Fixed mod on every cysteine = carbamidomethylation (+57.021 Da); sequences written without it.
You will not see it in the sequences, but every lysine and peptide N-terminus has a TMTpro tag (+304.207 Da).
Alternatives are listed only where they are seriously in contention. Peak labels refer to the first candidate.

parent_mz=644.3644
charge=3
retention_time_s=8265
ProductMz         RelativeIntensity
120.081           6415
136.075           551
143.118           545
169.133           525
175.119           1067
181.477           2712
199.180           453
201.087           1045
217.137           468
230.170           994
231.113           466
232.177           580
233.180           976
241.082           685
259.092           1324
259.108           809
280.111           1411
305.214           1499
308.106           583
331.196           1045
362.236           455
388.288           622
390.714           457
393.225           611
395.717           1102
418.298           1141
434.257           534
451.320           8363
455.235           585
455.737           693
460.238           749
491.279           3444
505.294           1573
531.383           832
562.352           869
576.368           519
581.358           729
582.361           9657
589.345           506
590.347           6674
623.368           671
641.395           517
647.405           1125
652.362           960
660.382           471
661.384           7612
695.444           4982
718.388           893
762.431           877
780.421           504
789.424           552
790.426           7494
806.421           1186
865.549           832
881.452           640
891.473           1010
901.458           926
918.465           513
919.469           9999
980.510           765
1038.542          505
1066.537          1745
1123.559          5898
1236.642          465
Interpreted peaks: 451.320 = y1, 582.361 = y2, 695.444 = y3, 865.549 = y5, 362.236 = b1, 491.279 = b2, 590.347 = b3, 661.384 = b4, 790.426 = b5, 919.469 = b6, 1066.537 = b7, 1123.559 = b8, 1236.642 = b9, 901.458 = b6-H2O, 562.352 = a3, 762.431 = a5, 891.473 = a6, 1038.542 = a7, 201.087 = int AE, 241.082 = int EE-H2O, 259.092 = int EE, 120.081 = Imm-F, 305.214 = whole tag
Sequence: GEVAEEFGIIMK (prob. 0.99)
Modified residues: only the fixed ones
Elemental formula: C75[13C]14H145N15[15N]4O25S
Calculated mass: 1930.0731 Da
Mass error: -0.9 ppm
Matched intensity: 72%
Backbone bonds with an ion: 11 of 11

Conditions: Species in the dataset: Homo sapiens and Mus musculus. Sample conditions: run type: fraction series; material: hippocampus; tmt channels: wild type and Crbn knockout mice (4 each); fraction: 7. Peptides were produced with trypsin as the protease. Acquisition details: instrument Orbitrap Eclipse, fragmentation HCD.